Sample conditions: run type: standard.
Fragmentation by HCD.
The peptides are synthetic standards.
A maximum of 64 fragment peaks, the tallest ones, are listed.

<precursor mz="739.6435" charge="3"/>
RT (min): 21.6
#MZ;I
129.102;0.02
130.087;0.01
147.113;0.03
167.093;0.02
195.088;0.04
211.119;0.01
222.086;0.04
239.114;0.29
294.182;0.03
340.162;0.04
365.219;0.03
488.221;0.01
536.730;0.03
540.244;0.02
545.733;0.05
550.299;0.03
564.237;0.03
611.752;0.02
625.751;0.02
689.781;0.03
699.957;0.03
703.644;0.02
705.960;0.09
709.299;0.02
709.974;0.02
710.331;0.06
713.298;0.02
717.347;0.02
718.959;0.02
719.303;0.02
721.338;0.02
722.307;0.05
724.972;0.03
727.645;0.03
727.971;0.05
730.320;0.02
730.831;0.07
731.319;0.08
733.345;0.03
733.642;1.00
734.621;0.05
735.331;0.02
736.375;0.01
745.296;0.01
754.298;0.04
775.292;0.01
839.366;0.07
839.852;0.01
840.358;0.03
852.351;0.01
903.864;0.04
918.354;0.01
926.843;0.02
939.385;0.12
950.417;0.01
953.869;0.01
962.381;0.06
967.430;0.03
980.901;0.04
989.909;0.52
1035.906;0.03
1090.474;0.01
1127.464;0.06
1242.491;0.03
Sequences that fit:
* THTAEKC(+57.02)FDC(+57.02)QEC(+57.02)GQAFK [99%]
Mass error: +0.1 ppm | Bond coverage: 15 of 17 | Precursor neutral mass: 2215.909 Da | Order taken from the database: C7-F8, G14-Q15
Assignments:
- 129.102: y1-H2O
- 130.087: y1-NH3
- 147.113: y1
- 211.119: a2
- 239.114: b2
- 294.182: y2
- 340.162: b3
- 365.219: y3
- 488.221: b8++
- 536.730: b9-H2O++
- 540.244: b5
- 545.733: b9++
- 550.299: y5
- 564.237: y9++
- 625.751: b10++
- 689.781: b11++
- 705.960: y17+++
- 710.331: y6
- 733.642: precursor-H2O+++
- 745.296: b12-H2O++
- 754.298: b12++
- 775.292: y12++
- 839.366: y7
- 903.864: y14++
- 918.354: b15-NH3++
- 939.385: y15++
- 950.417: y8-NH3
- 953.869: b16-NH3++
- 962.381: b16++
- 967.430: y8
- 980.901: y16-H2O++
- 989.909: y16++
- 1035.906: b17++
- 1090.474: b9
- 1127.464: y9
- 1242.491: y10